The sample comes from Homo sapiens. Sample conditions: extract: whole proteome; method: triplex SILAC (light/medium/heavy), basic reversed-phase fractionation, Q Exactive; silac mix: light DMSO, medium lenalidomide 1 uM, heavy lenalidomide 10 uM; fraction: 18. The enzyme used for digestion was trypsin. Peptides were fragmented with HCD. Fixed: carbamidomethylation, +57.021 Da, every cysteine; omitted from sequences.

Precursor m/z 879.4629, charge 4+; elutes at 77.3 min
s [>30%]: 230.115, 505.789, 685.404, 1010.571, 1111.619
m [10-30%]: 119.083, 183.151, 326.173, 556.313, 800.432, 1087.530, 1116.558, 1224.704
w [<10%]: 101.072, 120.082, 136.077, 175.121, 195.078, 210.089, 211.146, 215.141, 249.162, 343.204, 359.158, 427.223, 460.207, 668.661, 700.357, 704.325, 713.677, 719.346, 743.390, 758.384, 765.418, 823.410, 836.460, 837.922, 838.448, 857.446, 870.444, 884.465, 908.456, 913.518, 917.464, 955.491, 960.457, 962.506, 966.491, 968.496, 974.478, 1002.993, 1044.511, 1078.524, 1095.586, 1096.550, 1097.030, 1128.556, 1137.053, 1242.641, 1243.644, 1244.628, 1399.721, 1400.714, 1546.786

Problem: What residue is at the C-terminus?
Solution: The residue is arginine (R).

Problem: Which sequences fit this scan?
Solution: TQETMLQQRPSVFQGTNGTSVITPLDPTAQLR [99%]

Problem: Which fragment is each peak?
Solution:
- 1010.571: y9
- 685.404: y6
- 1111.619: y10
- 505.789: y9^2+
- 230.115: b2
- 800.432: y7
- 1224.704: y11
- 326.173: PLD internal
- 556.313: y10^2+
- 1116.558: b9
- 183.151: PL-28 internal
- 1087.530: b20-18^2+
- 359.158: b3
- 120.082: F immonium
- 913.518: y8
- 215.141: IT internal
- 211.146: PL internal
- 1244.628: b23-17^2+
- 1044.511: b19-17^2+
- 101.072: Q immonium
- 175.121: y1
- 460.207: b4
- 1137.053: b21-18^2+
- 343.204: y6^2+
- 427.223: TPLD internal
- 837.922: b14^2+
- 1400.714: b12 M+1
- 700.357: b12^2+
- 960.457: b8
- 1546.786: b13
- 1399.721: b12

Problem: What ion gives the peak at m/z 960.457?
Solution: The ion at m/z 960.457 is b8, corresponding to the first 8 residues (TQETMLQQ), charge 1+.

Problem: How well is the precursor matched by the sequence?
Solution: Error +9.6 ppm vs. calculated m/z 879.4544.

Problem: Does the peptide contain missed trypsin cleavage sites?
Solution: No, none.